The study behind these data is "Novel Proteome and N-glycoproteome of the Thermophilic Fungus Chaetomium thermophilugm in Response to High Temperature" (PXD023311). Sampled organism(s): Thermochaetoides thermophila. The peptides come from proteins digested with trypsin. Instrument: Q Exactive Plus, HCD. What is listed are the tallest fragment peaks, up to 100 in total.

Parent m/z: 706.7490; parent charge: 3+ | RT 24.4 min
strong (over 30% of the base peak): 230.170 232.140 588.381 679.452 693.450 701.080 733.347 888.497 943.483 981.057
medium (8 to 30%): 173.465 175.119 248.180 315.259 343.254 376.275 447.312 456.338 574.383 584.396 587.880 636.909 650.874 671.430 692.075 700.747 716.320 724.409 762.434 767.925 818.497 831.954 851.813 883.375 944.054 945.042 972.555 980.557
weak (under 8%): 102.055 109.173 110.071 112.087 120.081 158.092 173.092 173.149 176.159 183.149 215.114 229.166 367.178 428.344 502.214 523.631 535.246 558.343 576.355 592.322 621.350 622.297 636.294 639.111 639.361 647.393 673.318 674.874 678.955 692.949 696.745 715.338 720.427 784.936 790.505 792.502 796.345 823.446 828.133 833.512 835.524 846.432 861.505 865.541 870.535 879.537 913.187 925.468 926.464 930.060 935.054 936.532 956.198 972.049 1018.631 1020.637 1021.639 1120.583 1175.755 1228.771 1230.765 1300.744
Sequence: (tmt)-LLQSFK(tmt)PIPTSSEGR, probability 99%
Calculated monoisotopic mass: 2117.2250 Da
Precursor error: +0.1 ppm
Bonds covered: 13 of 14
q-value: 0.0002
Source protein: Uncharacterized protein (CTHT_0073170, G0SHS2)
Taxon: Chaetomium thermophilum
Neutral mass: 2117.225 Da
Peak identities:
y1 175.12
y2 232.14
y5 535.25
y6 636.29
y7 733.35
y7^2+ 367.18
y8 846.43
y9 943.48
y10 1300.74
y10^2+ 650.87
y11^2+ 724.41
y12^2+ 767.93
y13^2+ 831.95
y14^2+ 888.50
b1 343.25
b2 456.34
b3 584.40
b4 671.43
b5 818.50
b6 1175.76
b6^2+ 588.38
b7^2+ 636.91
b8^2+ 693.45
b10^2+ 792.50
b12^2+ 879.54
b13^2+ 944.05
b14^2+ 972.56
y1-NH3 158.09
y2-NH3 215.11
y7-H2O 715.34
y7-NH3 716.32
y9-H2O 925.47
y9-NH3 926.46
y13-NH3^2+ 823.45
b13-H2O^2+ 935.05
a1 315.26
a2 428.34
a5 790.51
precursor-H2O^3+ 700.75
precursor-NH3^3+ 701.08
internal-PTSSE 502.21
internal-QSFK(tmt) 720.43
imm E 102.06
imm R-NH3 112.09
imm F 120.08
cleaved tag 230.17